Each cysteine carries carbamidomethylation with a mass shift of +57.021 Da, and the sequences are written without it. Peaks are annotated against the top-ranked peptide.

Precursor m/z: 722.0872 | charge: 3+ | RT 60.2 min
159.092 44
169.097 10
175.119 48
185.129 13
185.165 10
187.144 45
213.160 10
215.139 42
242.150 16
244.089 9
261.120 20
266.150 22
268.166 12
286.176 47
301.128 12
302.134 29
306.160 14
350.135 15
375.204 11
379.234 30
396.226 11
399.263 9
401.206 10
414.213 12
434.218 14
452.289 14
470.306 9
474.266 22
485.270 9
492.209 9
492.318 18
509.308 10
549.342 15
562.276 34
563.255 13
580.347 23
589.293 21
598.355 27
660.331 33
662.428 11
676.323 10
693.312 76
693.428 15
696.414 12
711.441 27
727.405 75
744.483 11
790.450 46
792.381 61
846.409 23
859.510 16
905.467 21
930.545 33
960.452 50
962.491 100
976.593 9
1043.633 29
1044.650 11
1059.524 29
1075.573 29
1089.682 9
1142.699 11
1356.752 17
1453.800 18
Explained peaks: 962.491 y8; 693.312 y5; 727.405 y13++; 792.381 y6; 175.119 y1; 286.176 b3; 187.144 a2; 215.139 b2; 562.276 y4; 379.234 ALPP internal; 1075.573 y9; 711.441 b8; 598.355 b7; 580.347 b7-H2O; 266.150 PPA internal; 905.467 y7; 1453.800 y13; 492.318 PPALL internal; 1356.752 y12; 242.150 LAG internal; 693.428 b8-H2O; 549.342 PPALLG internal; 306.160 y2; 434.218 y3; 452.289 b5-H2O; 185.129 LA internal; 268.166 b3-H2O; 185.165 LV-CO internal; 169.097 PA internal; 509.308 b6-H2O; 213.160 LV internal; 399.263 b4; 976.593 b11
Best candidate: TLALAGALPPALLGLVMQQMR
Confidence in the match: very likely
Modified residues: none
Chemical formula: C97H170N26O25S2
Error: +5.8 ppm
Matched intensity: 61%
Source protein: Oxidoreductase (FRAAL2452, Q0RMZ5)

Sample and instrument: Origin (species): Frankia alni ACN14a. Sample conditions: strain: ACN14a. The sample was digested using trypsin. MS/MS acquired on Q Exactive.